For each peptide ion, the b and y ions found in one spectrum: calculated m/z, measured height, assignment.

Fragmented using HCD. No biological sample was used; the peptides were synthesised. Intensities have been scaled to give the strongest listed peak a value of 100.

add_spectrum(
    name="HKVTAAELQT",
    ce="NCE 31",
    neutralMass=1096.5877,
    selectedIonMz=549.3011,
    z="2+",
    mzs=[120.0655, 248.1241, 266.1612, 304.6794, 361.2082, 365.2296, 369.2007, 425.7427, 466.2773, 480.7717, 489.7720, 537.3143, 608.3515, 737.3940, 850.4781],
    intensities=[43, 46, 18, 5, 9, 11, 64, 98, 7, 17, 62, 16, 24, 100, 90],
    ion=["y1", "y2", "b2", "b6 2+", "y3", "b3", "b7 2+", "b8 2+", "b4", "y9 2+", "b9 2+", "b5", "b6", "b7", "b8"]
)

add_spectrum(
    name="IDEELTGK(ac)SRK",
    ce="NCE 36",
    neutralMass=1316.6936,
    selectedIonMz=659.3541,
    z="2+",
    mzs=[147.1128, 229.1183, 303.2139, 309.1901, 358.1609, 359.7140, 390.2459, 416.2560, 480.7773, 487.2035, 545.2986, 560.3515, 602.8120, 617.3729, 718.4206, 831.5047, 960.5472, 1089.5898, 1204.6168],
    intensities=[3, 41, 3, 3, 20, 7, 11, 8, 4, 19, 8, 7, 15, 58, 100, 54, 27, 22, 24],
    ion=["y1", "b2", "y2", "y5 2+", "b3", "y6 2+", "y3", "y7 2+", "y8 2+", "b4", "y9 2+", "y4", "y10 2+", "y5", "y6", "y7", "y8", "y9", "y10"]
)

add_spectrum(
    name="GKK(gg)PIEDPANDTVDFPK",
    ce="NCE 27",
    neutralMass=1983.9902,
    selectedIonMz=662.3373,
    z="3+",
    mzs=[147.1128, 186.1237, 244.1656, 319.7029, 384.2242, 391.2340, 428.2616, 441.7376, 468.2271, 490.2640, 506.2609, 525.3143, 525.7825, 552.2720, 582.8040, 605.3293, 609.7855, 638.3984, 640.3175, 674.3068, 690.8413, 706.3770, 740.3755, 767.4410, 779.3752, 797.8890, 821.4039, 871.4232, 882.4680, 900.4442, 935.4469, 1006.4840, 1050.5579, 1103.5367, 1218.5637, 1347.6063],
    intensities=[3, 9, 29, 3, 7, 20, 33, 30, 1, 24, 16, 4, 42, 100, 10, 19, 12, 19, 11, 2, 5, 34, 3, 26, 9, 4, 41, 4, 71, 7, 94, 28, 11, 28, 7, 2],
    ion=["y1", "b2", "y2", "b5 2+", "b6 2+", "y3", "b3", "b7 2+", "y8 2+", "b8 2+", "y4", "b4", "b9 2+", "y10 2+", "b10 2+", "y5", "y11 2+", "b5", "b11 2+", "y12 2+", "b12 2+", "y6", "b13 2+", "b6", "y14 2+", "b14 2+", "y7", "b15 2+", "b7", "y15 2+", "y8", "y9", "b9", "y10", "y11", "y12"]
)

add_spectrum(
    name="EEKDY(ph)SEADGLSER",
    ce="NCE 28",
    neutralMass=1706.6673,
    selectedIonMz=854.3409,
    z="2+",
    mzs=[175.1190, 259.0925, 304.1616, 387.1874, 391.1936, 502.2144, 504.2776, 561.2991, 676.3260, 725.2983, 745.2440, 747.3632, 789.8196, 876.4058, 961.3187, 963.4378, 1032.3557, 1147.3827, 1206.4674, 1317.4883, 1321.4944, 1449.5894, 1533.5629],
    intensities=[13, 1, 6, 3, 24, 9, 4, 78, 24, 100, 6, 30, 19, 16, 1, 38, 1, 11, 28, 2, 48, 3, 1],
    ion=["y1", "b2", "y2", "b3", "y3", "b4", "y4", "y5", "y6", "y12 2+", "b5", "y7", "y13 2+", "y8", "b7", "y9", "b8", "b9", "y10", "b11", "y11", "y12", "b13"]
)

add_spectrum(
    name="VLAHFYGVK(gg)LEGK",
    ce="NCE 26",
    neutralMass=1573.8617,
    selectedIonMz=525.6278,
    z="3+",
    mzs=[147.1128, 204.1343, 213.1598, 284.1969, 333.1768, 344.7030, 394.2372, 394.7081, 421.2558, 422.7480, 444.2423, 446.2609, 504.2797, 565.3113, 568.3242, 577.8138, 621.8533, 646.3433, 681.8619, 686.3746, 688.3988, 714.8853, 738.4039, 787.4672, 788.4090, 844.4887, 887.4774, 1007.5520, 1154.6205],
    intensities=[4, 25, 18, 2, 11, 16, 6, 2, 3, 5, 1, 30, 3, 11, 7, 3, 2, 16, 100, 9, 32, 1, 61, 3, 24, 10, 24, 6, 7],
    ion=["y1", "y2", "b2", "b3", "y3", "y5 2+", "y6 2+", "b7 2+", "b4", "y7 2+", "b8 2+", "y4", "y8 2+", "b9 2+", "b5", "y9 2+", "b10 2+", "y10 2+", "y11 2+", "b11 2+", "y5", "b12 2+", "y12 2+", "y6", "b7", "y7", "b8", "y8", "y9"]
)

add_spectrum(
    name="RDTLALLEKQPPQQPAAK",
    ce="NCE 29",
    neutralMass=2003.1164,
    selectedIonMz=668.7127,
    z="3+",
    mzs=[147.1128, 218.1499, 370.2085, 386.2398, 418.7349, 514.2984, 546.8116, 557.3042, 584.8379, 633.3643, 670.3882, 739.4097, 745.9199, 783.4723, 809.9492, 836.4625, 912.5149, 929.5127, 964.5211, 1040.6099, 1092.6160, 1168.6685],
    intensities=[2, 4, 5, 12, 37, 2, 4, 6, 42, 8, 17, 15, 2, 19, 11, 100, 31, 5, 7, 27, 2, 9],
    ion=["y1", "y2", "y7 2+", "y4", "y8 2+", "y5", "y10 2+", "b5", "b10 2+", "b11 2+", "b6", "y7", "b13 2+", "b7", "b14 2+", "y8", "b8", "b17 2+", "y9", "b9", "y10", "b10"]
)

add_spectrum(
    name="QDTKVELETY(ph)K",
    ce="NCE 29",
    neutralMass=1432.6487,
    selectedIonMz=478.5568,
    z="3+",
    mzs=[147.1128, 244.0928, 246.0987, 351.1768, 367.1620, 390.1425, 491.1902, 545.2650, 595.7889, 620.2327, 653.3023, 701.3464, 733.3168, 862.3594, 961.4278],
    intensities=[12, 4, 5, 2, 6, 33, 100, 9, 17, 55, 15, 3, 49, 16, 15],
    ion=["y1", "b2", "y3 2+", "b6 2+", "y5 2+", "y2", "y3", "y8 2+", "y9 2+", "y4", "y10 2+", "b6", "y5", "y6", "y7"]
)